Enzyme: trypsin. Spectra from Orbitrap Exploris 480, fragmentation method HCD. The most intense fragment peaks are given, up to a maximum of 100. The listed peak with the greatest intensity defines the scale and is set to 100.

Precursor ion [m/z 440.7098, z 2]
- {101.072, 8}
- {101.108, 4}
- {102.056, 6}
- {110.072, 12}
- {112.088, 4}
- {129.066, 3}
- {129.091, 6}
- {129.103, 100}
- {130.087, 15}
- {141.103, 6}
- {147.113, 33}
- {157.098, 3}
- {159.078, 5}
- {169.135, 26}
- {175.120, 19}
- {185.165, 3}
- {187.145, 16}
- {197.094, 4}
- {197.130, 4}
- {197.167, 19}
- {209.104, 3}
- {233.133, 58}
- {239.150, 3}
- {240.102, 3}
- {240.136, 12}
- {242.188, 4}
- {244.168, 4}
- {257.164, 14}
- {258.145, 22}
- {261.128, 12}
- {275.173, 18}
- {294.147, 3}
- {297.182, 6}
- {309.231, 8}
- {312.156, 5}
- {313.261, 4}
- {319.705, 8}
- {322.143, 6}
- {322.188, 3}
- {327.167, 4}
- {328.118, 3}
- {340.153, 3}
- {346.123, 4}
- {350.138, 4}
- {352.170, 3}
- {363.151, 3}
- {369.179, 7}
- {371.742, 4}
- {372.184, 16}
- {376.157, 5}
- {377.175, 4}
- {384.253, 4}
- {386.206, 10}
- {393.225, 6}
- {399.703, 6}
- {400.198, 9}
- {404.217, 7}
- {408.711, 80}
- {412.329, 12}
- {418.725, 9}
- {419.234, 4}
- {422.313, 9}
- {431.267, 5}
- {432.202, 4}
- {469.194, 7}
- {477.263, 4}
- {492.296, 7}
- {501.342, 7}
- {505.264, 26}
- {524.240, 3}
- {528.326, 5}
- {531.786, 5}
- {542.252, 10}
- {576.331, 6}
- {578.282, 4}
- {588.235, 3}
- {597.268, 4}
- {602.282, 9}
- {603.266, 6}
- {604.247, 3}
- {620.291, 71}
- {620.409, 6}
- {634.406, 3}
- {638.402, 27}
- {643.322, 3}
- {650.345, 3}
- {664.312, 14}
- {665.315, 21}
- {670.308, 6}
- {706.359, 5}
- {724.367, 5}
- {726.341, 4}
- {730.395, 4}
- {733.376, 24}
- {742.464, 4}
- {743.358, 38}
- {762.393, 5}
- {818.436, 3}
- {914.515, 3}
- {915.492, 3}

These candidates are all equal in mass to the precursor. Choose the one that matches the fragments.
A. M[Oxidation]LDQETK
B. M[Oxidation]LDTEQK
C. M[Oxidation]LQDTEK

B - M[Oxidation]LDTEQK.

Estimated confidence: very strong
Peak labels:
* 129.103 = y1-H2O
* 408.711 = prec-CH4SO++
* 620.291 = y5
* 233.133 = a2
* 147.113 = y1
* 505.264 = y4
* 733.376 = y6
* 258.145 = y2-NH3
* 275.173 = y2
* 130.087 = y1-NH3
* 257.164 = y2-H2O
* 261.128 = b2
* 542.252 = b5-CH4SO
* 386.206 = y3-H2O
* 602.282 = y5-H2O
* 101.072 = Imm-Q
* 404.217 = y3
* 670.308 = b6-CH4SO
* 102.056 = Imm-E
* 603.266 = y5-NH3
* 376.157 = b3
* 312.156 = b3-CH4SO
* 197.130 = b2-CH4SO
* 346.123 = int. DTE
* 101.108 = Imm-K
* 328.118 = int. DTE-H2O
* 588.235 = b5-H2O